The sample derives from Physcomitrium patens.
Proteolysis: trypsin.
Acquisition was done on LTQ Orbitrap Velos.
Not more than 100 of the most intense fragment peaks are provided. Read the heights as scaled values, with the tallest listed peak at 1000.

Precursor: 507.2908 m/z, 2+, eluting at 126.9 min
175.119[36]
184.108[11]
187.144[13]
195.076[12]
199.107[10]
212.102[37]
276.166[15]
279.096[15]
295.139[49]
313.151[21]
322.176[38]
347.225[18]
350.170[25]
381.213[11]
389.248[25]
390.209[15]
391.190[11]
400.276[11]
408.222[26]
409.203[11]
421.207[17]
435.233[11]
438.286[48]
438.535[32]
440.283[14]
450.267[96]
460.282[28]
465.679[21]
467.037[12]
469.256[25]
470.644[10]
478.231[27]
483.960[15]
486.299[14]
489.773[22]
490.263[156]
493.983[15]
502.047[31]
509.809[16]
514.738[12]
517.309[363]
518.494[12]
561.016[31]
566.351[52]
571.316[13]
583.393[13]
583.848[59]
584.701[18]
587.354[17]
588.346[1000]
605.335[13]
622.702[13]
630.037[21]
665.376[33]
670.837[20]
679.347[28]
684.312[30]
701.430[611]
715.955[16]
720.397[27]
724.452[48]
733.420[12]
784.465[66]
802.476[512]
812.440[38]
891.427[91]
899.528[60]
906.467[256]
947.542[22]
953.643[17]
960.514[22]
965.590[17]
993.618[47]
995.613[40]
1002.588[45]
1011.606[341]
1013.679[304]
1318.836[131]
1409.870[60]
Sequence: NPTLAGAITR (0.99)
PTMs: none
Precursor mass error: +0.5 ppm
Bonds covered: 9 of 9
From protein: SH3 domain-containing protein (LOC112292600, A0A2K1JDM6)
Residues: 762-771
Species: Physcomitrium patens
Precursor neutral mass: 1012.567 Da
Residues the ladder does not order: none
Matched peaks:
* 588.346 = y6
* 701.430 = y7
* 802.476 = y8
* 517.309 = y5
* 450.267 = y9^2+
* 784.465 = y8-18
* 899.528 = y9
* 295.139 = b3-18
* 212.102 = b2
* 175.119 = y1
* 460.282 = y4
* 720.397 = b8-18
* 408.222 = b4-18
* 389.248 = y3
* 313.151 = b3
* 276.166 = y2
* 571.316 = y6-17
* 195.076 = b2-17
* 184.108 = a2
* 409.203 = b4-17
* 199.107 = internal PT